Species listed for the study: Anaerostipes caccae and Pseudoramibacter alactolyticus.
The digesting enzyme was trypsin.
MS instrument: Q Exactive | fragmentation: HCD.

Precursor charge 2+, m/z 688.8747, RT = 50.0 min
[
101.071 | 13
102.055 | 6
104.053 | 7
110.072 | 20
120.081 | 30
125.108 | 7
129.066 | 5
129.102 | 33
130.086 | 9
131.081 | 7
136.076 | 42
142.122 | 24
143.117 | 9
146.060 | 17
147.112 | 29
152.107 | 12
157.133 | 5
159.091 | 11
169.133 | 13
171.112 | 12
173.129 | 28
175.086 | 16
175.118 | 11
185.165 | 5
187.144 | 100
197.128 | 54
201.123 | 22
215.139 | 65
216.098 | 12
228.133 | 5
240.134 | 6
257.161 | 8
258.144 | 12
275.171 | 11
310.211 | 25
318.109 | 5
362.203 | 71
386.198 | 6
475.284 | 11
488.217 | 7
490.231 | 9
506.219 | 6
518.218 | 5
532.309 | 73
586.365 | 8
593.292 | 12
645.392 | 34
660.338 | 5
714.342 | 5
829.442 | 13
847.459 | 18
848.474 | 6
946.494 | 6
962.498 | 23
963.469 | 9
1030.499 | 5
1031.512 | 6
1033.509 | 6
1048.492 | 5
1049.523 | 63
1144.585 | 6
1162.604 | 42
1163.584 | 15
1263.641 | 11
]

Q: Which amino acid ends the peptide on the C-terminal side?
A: K = lysine.

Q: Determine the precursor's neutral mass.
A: 1375.735 Da, calculated as (m/z − 1.00728) × 2.

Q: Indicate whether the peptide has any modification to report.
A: Yes, specifically oxidation on W6.

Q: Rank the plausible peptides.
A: LTLSDW(ox)IGISQK
Assignment confidence: strong

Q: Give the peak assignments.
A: 147.112 = y_1, 275.171 = y_2, 362.203 = y_3, 475.284 = y_4, 532.309 = y_5, 645.392 = y_6, 847.459 = y_7, 962.498 = y_8, 1049.523 = y_9, 1162.604 = y_10, 215.139 = b_2, 129.102 = y_1-H2O, 130.086 = y_1-NH3, 257.161 = y_2-H2O, 258.144 = y_2-NH3, 1031.512 = y_9-H2O, 1144.585 = y_10-H2O, 197.128 = b_2-H2O, 310.211 = b_3-H2O, 714.342 = b_6-H2O, 187.144 = a_2, 143.117 = IG-CO internal, 171.112 = IG internal, 173.129 = LS-CO internal, 201.123 = LS internal, 216.098 = SQ internal, 318.109 = DW(ox) internal, 101.071 = imm(Q), 159.091 = imm(W)

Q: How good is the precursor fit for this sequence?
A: A theoretical m/z of 688.8746 puts the error at +0.1 ppm.

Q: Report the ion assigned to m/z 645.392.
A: At m/z 645.392 the ion is y_6, which denotes the last 6 residues (IGISQK), charge 1+.